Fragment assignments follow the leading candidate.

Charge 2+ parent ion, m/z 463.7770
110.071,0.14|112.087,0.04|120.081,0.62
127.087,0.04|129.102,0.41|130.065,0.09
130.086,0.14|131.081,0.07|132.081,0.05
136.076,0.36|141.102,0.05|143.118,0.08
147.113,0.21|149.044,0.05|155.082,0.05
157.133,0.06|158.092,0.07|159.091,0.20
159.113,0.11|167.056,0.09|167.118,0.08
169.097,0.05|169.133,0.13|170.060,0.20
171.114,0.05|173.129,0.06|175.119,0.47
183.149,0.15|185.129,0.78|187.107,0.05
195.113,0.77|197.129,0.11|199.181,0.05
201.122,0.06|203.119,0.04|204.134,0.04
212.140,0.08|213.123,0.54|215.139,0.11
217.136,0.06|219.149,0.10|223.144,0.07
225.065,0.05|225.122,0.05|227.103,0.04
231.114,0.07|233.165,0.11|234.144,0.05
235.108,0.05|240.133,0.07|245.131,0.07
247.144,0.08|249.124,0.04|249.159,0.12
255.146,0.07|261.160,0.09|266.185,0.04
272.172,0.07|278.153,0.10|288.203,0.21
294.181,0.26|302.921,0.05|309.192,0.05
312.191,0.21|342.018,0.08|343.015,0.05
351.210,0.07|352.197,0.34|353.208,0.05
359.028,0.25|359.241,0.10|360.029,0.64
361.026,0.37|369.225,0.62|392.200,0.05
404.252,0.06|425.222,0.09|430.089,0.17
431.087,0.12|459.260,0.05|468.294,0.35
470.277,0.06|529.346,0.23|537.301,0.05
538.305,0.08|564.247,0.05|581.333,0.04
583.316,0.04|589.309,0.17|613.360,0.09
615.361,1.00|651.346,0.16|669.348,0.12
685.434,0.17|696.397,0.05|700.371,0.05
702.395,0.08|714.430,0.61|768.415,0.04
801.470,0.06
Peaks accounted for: y(1) = 175.12; y(2) = 272.17; y(3) = 369.23; y(4) = 468.29; y(5) = 615.36; y(6) = 714.43; y(7) = 801.47; b(2) = 213.12; b(3) = 312.19; b(4) = 459.26; y(1)-NH3 = 158.09; y(2)-NH3 = 255.15; y(3)-NH3 = 352.20; b(2)-H2O = 195.11; b(3)-H2O = 294.18; a(2) = 185.13; int(SV-CO) = 159.11; int(SV-H2O) = 169.10; int(VP-CO) = 169.13; int(SV) = 187.11; int(VP) = 197.13; int(VF-CO) = 219.15; int(VF) = 247.14; Imm-R-NH3 = 112.09; Imm-F = 120.08
Peptide: (+26.02)-VSVFVPPR, probability 0.90
Mods: an acetaldehyde adduct on the N-terminus
Precursor mass error: +1.0 ppm
Matched intensity: 49%
Bond coverage: 7 of 7
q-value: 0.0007
Residues the ladder does not order: none

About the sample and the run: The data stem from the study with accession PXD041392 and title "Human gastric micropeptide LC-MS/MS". The sample material stems from Homo sapiens. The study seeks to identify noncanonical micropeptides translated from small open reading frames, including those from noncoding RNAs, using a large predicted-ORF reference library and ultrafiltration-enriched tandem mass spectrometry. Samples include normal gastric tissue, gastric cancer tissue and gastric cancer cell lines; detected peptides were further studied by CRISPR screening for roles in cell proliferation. Conditions of this sample: extract: 3-10 kDa ultrafiltration fraction. Proteins were digested with trypsin. Which instrument and fragmentation? Orbitrap Fusion Lumos and HCD.